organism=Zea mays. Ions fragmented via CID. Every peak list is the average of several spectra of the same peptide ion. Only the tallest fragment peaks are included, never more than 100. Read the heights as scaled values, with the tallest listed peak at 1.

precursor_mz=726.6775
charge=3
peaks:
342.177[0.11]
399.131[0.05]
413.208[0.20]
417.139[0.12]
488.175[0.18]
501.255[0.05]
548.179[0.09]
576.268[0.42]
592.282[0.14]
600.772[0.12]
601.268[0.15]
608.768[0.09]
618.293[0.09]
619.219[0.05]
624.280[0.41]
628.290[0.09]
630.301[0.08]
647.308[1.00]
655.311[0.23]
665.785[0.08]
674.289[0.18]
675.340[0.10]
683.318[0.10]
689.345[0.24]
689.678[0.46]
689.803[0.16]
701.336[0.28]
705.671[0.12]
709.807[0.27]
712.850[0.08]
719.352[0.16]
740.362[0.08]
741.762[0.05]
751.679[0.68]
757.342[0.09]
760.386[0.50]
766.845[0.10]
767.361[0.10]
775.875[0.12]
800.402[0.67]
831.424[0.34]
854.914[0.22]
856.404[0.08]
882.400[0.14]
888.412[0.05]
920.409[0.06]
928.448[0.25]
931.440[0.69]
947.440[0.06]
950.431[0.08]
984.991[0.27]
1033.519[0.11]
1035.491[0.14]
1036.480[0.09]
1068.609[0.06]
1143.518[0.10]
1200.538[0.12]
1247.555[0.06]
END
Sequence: LMFHTAVMPDGM(+15.99)ALAYAVSH [99%]
Molecular formula: C97H148N24O27S3
Calculated monoisotopic mass: 2177.0108 Da
Share of listed intensity explained: 57%
Bond coverage: 11 of 19
Order taken from the database: L1-T5, P9-D10, A17-H20
Peak labels: 413.208 = y4; 417.139 = int(PDGM(+15.99)); 488.175 = int(PDGM(+15.99)A); 576.268 = y5; 592.282 = y12-CH4SO++; 600.772 = b11++; 601.268 = b11++ 13C; 624.280 = y12++; 630.301 = b5; 647.308 = y6; 674.289 = b12++; 683.318 = b6-H2O; 689.803 = y13++; 701.336 = b6; 709.807 = b13++; 757.342 = b14-H2O++; 760.386 = y7; 800.402 = b7; 831.424 = y8; 931.440 = b8; 1143.518 = b10; 1200.538 = b11; 1247.555 = y12